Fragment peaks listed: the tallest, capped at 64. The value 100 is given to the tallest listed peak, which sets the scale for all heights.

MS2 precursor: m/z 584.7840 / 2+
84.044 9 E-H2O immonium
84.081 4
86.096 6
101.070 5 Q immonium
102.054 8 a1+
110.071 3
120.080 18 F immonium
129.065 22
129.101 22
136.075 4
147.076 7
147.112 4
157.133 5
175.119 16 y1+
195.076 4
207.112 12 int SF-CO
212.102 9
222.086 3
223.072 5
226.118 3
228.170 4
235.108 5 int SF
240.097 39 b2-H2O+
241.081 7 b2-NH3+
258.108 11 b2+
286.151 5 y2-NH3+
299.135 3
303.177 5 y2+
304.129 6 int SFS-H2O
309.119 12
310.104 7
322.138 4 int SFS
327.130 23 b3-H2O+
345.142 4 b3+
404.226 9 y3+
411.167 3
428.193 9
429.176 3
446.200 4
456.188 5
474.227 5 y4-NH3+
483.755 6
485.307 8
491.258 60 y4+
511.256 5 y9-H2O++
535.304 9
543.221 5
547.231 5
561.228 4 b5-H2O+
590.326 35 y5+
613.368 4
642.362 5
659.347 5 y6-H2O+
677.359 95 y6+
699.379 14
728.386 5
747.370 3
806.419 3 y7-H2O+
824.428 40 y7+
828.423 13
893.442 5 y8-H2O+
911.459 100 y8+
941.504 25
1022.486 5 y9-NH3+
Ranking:
1. EQSFSVSTQR, 99%
Cleavages seen: 8 of 9; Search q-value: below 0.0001; Order taken from the database: E1-Q2

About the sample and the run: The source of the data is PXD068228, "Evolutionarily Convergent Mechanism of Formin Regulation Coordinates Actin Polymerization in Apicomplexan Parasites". Taxonomy: Toxoplasma gondii ME49. Bead-bound proteins boiled in reducing buffer, partly separated on 12% Bis-Tris gel, Coomassie-stained, excised, reduced, alkylated, trypsin-digested in gel; 2 h C18 nanoLC on Orbitrap Eclipse, data-dependent HCD MS2. Conditions of this sample: strain: ME49; extract: in-gel tryptic digest. The enzyme used for digestion was trypsin. Acquisition instrument: Orbitrap Eclipse.